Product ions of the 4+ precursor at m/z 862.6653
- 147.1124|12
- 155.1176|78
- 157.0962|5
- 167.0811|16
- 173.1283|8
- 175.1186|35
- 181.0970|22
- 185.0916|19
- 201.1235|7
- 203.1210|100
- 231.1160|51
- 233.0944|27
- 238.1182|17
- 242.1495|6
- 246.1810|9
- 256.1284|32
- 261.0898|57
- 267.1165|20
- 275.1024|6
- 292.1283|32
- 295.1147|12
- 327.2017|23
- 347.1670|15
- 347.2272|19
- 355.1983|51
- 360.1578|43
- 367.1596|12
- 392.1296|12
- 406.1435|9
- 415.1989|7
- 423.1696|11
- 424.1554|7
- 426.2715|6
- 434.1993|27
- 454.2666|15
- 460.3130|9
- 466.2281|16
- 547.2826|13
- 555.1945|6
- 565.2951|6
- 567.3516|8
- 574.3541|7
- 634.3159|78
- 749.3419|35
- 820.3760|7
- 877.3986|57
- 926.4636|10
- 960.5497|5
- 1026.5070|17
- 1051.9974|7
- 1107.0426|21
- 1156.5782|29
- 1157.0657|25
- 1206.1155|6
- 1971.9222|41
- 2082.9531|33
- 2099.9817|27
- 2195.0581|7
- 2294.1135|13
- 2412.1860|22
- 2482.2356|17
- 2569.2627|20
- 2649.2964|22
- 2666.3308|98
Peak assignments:
  203.1210 a2+
  231.1160 b2+
  360.1578 b3+
  347.2272 y3+
  147.1124 y1+
  460.3130 y4+
  246.1810 y2+
  574.3541 y5+
Putative peptide: VMEM(ox)YQPSAVVLQCGADSLSGDRLGCFNLTVK
Probability correct: 0.60
Next best: none found

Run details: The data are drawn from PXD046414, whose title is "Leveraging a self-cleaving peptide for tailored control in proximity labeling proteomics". Taxonomy: Homo sapiens. Sample conditions: material: cells; extract: streptavidin pull-down of biotinylated proteins. Protease for the digest: trypsin. Analysis was carried out on Q Exactive HF. The peak lists were processed by MaxQuant, which moves fragments of known charge to their 1+ m/z.